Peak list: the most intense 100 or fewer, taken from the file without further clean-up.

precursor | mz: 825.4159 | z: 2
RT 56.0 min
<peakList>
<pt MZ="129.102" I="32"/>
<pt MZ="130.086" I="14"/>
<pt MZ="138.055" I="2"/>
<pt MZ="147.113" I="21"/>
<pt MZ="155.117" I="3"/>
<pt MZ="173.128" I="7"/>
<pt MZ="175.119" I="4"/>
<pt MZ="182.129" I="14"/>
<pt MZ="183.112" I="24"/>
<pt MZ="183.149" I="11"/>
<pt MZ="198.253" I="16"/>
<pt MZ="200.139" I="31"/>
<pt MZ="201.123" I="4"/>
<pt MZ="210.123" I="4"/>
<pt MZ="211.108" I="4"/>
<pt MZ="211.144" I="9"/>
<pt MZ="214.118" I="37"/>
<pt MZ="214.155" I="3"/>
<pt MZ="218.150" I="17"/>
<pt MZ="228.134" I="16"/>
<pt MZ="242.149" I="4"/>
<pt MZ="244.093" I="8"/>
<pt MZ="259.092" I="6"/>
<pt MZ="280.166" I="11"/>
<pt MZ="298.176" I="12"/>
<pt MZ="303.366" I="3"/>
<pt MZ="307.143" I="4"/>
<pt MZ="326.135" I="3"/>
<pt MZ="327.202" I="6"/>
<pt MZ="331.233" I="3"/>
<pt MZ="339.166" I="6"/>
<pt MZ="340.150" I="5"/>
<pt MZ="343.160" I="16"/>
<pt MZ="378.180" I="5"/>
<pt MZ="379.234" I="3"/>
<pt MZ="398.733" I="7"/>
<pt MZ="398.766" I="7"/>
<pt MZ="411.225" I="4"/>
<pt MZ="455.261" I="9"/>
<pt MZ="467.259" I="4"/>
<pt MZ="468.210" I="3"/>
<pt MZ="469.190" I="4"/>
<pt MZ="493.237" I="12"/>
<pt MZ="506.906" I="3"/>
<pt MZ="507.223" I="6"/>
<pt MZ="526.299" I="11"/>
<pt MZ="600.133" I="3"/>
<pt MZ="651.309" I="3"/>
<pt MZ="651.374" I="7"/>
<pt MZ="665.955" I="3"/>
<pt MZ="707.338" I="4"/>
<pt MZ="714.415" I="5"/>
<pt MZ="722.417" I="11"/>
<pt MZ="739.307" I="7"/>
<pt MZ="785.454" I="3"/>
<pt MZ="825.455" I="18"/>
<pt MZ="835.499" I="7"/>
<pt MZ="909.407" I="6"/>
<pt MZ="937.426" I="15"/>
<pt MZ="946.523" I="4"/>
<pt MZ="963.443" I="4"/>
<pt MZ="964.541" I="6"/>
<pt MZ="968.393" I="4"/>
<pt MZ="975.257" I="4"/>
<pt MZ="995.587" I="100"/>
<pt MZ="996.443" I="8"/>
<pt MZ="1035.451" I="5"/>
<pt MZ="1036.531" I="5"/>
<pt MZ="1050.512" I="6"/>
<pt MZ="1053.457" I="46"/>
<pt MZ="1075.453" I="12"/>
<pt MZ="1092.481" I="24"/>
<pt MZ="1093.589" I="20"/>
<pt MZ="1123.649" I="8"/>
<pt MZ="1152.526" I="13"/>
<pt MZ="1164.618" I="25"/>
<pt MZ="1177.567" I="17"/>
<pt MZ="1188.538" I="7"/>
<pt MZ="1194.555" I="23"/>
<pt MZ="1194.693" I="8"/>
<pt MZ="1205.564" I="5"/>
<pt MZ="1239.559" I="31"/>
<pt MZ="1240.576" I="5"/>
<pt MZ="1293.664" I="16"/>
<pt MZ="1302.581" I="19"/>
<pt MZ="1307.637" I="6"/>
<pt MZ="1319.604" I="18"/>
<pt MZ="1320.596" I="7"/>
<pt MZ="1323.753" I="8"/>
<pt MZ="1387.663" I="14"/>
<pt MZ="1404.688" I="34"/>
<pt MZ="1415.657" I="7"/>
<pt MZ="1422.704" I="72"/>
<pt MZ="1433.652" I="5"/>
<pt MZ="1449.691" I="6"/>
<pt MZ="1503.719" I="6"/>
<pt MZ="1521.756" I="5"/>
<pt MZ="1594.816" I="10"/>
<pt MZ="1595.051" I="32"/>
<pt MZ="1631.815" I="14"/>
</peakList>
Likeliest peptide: SIPLSVGSGIMDSGSSR [90%]
Chemical formula: C67H116N20O26S
Intensity explained: 16%
Bond coverage: 10 of 16
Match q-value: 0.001
Measured neutral mass: 1648.817 Da
Stretches of unproven order: S1-I2, G9-I10, M11-D12, S13-S16
Interpreted peaks: y1 175.12, y5 493.24, y7 739.31, y9 909.41, y10 996.44, y11 1053.46, y12 1152.53, y13 1239.56, y15 1449.69, b2 201.12, b3 298.18, y11-H2O 1035.45, b2-H2O 183.11, b3-H2O 280.17, a2 173.13
Probable second peptide in the scan: VNQIGSLTESIEAC(cam)K (2+, m/z 824.91): y1 147.11, b2 214.12, y2 307.14, y3 378.18, b4 455.26, y4 507.22, y6 707.34, y8 937.43, y9 1050.51

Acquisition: The sample analysed here came from Schistosoma mansoni. Proteolytic enzyme: trypsin. What were the spectra measured on? Q Exactive HF.